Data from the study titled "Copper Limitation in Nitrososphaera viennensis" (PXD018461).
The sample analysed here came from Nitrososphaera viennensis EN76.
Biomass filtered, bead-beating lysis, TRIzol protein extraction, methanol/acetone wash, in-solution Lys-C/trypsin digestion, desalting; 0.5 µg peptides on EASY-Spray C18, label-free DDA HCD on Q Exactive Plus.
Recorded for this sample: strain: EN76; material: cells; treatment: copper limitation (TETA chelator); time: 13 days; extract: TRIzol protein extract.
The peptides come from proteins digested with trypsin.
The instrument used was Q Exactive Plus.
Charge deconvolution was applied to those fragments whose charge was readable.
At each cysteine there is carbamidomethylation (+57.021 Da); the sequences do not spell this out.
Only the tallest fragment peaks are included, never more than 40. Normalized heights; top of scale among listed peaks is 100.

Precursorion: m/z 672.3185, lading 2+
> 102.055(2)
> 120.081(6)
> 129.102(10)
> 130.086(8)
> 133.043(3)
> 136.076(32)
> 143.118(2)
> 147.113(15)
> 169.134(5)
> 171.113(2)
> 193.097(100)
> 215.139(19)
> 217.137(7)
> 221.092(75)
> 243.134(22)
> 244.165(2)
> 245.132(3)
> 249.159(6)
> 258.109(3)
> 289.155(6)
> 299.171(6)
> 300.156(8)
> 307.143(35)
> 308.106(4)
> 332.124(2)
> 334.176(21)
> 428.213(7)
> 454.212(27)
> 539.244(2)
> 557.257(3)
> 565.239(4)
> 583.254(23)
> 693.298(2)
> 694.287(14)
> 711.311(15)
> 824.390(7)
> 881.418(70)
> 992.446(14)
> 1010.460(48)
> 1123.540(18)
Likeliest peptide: GYLEGLQEFCK - secure
Mods: only the fixed ones | Formula: C60H90N14O19S | Theoretical neutral mass: 1342.6227 Da | Matched intensity: 95% | Backbone bonds with an ion: 9 of 10 | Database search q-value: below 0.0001 | Taxon: Nitrososphaera viennensis | Precursor neutral mass: 1342.622 Da | Order taken from the database: G1-Y2
Interpreted peaks: y(1) +K (147.113), y(2) +C (307.143), y(3) +F (454.212), y(4) +E (583.254), y(5) +Q (711.311), y(6) +L (824.390), y(7) +G (881.418), y(8) +E (1010.460), y(9) +L (1123.540), b(2) +GY (221.092), b(3) +L (334.176), y(1)-H2O (129.102), y(1)-NH3 (130.086), y(4)-H2O (565.239), y(5)-H2O (693.298), y(5)-NH3 (694.287), y(8)-H2O (992.446), a(2) (193.097), internal GL-CO (143.118), internal GL (171.113), internal LE-CO (215.139), internal LE (243.134), internal QE (258.109), internal GLQ (299.171), internal LEG (300.156), internal FC (308.106), internal EGLQ (428.213), E immonium (102.055), F immonium (120.081), C(cam) immonium (133.043), Y immonium (136.076)